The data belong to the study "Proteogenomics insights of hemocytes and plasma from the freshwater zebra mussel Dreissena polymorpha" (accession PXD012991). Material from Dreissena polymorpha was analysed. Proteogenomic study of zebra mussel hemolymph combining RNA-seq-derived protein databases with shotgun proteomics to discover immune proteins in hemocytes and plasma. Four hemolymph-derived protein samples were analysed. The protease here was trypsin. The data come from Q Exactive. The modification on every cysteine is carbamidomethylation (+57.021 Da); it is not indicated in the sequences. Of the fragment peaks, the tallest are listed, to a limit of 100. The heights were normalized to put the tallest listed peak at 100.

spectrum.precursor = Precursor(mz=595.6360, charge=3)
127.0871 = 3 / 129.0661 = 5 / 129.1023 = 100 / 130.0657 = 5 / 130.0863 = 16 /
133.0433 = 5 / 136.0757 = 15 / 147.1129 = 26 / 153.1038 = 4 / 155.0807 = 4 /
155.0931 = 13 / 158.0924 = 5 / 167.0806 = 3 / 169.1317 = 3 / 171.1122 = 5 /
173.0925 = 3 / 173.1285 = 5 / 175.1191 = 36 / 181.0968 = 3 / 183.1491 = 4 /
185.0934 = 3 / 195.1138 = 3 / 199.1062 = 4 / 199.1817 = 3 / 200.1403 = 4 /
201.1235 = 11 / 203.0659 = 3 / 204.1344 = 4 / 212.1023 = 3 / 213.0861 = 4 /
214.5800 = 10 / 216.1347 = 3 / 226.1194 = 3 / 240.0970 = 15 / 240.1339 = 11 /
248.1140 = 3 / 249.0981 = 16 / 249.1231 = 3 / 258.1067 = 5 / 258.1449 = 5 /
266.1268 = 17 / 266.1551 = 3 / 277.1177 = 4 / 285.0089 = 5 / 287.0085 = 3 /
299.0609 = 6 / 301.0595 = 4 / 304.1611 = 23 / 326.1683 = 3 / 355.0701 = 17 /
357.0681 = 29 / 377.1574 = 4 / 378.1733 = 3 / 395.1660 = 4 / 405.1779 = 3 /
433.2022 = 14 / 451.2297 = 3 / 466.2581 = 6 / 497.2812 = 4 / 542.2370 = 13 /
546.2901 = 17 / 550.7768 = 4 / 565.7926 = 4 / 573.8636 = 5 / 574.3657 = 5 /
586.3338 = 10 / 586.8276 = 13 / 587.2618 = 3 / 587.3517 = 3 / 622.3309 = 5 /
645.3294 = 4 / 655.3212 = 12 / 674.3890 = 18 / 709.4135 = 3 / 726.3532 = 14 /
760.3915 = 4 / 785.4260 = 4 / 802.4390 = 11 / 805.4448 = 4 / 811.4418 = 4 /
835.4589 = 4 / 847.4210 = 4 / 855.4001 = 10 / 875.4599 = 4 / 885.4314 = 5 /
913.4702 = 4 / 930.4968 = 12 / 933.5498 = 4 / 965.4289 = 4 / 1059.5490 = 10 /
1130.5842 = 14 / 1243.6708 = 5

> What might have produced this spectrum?
HQEFLAEQQKLEER, firm, 99%

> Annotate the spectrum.
158.0924: y1-NH3 | 175.1191: y1 | 248.1140: b2-H2O | 249.0981: b2-NH3 | 266.1268: b2 | 304.1611: y2 | 377.1574: b3-H2O | 395.1660: b3 | 405.1779: QEF internal | 433.2022: y3 | 542.2370: b4 | 546.2901: y4 | 565.7926: y9^2 | 622.3309: y10^2 | 655.3212: b5 | 674.3890: y5 | 726.3532: b6 | 760.3915: y12^2 | 785.4260: y6-NH3 | 802.4390: y6 | 855.4001: b7 | 913.4702: y7-NH3 | 930.4968: y7 | 965.4289: b8-H2O | 1059.5490: y8 | 1130.5842: y9 | 1243.6708: y10

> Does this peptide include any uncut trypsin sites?
Total missed: 1 (after K10).

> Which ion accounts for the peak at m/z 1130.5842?
m/z 1130.5842 corresponds to y9, i.e. the last 9 residues (AEQQKLEER), charge 1+.